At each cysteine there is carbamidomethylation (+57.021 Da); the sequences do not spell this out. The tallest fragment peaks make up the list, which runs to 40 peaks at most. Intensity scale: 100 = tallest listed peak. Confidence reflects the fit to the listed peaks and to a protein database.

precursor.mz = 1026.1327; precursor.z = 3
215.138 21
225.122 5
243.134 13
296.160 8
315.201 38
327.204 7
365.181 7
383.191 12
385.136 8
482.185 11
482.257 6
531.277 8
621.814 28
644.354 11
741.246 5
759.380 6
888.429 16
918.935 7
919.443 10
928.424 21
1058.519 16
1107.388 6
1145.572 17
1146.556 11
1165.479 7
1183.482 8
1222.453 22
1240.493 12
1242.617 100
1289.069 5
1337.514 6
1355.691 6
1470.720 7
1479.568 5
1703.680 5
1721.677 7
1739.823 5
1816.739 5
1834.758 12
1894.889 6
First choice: ELASVN[+0.9840]GHSGDDGPPGDDLPSGIEDITDPAK 90%
Modified residues: deamidation on N6
Monoisotopic mass: 3075.3793 Da
Explained intensity: 81%
Backbone bonds with an ion: 15 of 30
Protein match: Pre-mRNA-processing factor 39 (PRPF39, Q86UA1)
Position in protein: 271-301
Neutral mass: 3075.376 Da
Annotated peaks:
215.138 21 (a2+)
225.122 5 (b2-H2O+)
243.134 13 (b2+)
296.160 8 (b3-H2O+)
315.201 38 (y3+)
327.204 7 (unknown)
365.181 7 (unknown)
383.191 12 (b4-H2O+)
385.136 8 (DDGP internal)
482.185 11 (PPGDD internal)
482.257 6 (b5-H2O+)
531.277 8 (y5+)
621.814 28 (y12++)
644.354 11 (y6+)
741.246 5 (unknown)
759.380 6 (y7+)
888.429 16 (y8+)
918.935 7 (y18++)
919.443 10 (y18++ 13C)
928.424 21 (unknown)
1058.519 16 (y10+)
1107.388 6 (unknown)
1145.572 17 (y11+)
1146.556 11 (unknown)
1165.479 7 (b12-H2O+)
1183.482 8 (b12+)
1222.453 22 (unknown)
1240.493 12 (b13+)
1242.617 100 (y12+)
1289.069 5 (y26++)
1337.514 6 (unknown)
1355.691 6 (y13+)
1470.720 7 (y14+)
1479.568 5 (unknown)
1703.680 5 (b18-H2O+)
1721.677 7 (b18+)
1739.823 5 (y17+)
1816.739 5 (b19-H2O+)
1834.758 12 (b19+)
1894.889 6 (unknown)

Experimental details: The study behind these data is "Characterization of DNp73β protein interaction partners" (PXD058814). The material is from Homo sapiens. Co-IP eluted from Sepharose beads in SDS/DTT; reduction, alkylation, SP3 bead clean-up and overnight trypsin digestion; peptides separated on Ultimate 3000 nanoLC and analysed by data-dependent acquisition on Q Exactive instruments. The sample: strain: Saos-2; material: cells; extract: co-immunoprecipitate. The peptides come from proteins digested with trypsin. Acquired on Q Exactive HF with HCD.